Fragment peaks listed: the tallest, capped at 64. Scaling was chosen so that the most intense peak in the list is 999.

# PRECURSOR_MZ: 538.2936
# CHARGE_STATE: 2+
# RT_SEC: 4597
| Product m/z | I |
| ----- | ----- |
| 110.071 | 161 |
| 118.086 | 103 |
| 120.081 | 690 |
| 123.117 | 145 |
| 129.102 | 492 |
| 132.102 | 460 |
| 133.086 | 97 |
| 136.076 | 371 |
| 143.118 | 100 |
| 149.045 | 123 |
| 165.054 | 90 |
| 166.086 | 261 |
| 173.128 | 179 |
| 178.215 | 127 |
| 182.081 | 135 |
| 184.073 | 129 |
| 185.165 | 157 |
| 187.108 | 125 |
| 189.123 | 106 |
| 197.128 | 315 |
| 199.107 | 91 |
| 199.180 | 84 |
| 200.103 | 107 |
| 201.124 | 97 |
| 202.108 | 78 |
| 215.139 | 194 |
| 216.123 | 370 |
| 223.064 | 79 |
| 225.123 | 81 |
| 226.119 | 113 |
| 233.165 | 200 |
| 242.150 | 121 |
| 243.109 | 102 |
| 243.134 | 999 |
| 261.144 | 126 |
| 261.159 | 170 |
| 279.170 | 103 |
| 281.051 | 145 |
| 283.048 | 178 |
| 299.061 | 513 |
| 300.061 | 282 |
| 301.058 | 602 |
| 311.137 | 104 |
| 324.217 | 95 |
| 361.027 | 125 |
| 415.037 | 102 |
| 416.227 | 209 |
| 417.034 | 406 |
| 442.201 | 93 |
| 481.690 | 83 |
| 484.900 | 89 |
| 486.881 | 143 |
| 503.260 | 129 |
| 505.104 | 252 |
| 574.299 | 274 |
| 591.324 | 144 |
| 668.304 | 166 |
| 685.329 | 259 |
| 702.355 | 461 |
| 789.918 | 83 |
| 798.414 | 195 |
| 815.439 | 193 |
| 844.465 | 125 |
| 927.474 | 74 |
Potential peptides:
1. FLNQAQIEL, probability 99%
Molecular formula: C49H78N12O15 | Calculated monoisotopic mass: 1074.5710 Da | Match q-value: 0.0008 | Taxon: Homo sapiens | Order taken from the database: F1-L2, N3-Q4
Fragment ions:
120.081: F immonium
132.102: y1
233.165: a2
243.134: y2-H2O
261.144: y2
261.159: b2
442.201: NQAQ internal
503.260: b4
574.299: b5
685.329: b6-NH3
702.355: b6
798.414: b7-NH3
815.439: b7

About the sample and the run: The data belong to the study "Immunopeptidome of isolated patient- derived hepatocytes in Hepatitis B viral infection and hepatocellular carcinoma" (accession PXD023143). Organism: Homo sapiens. Experimental condition: extract: HLA-I bound peptides (immunoprecipitation). Sample preparation did not include digestion with a protease. MS/MS on Orbitrap Fusion Lumos, fragmentation by HCD.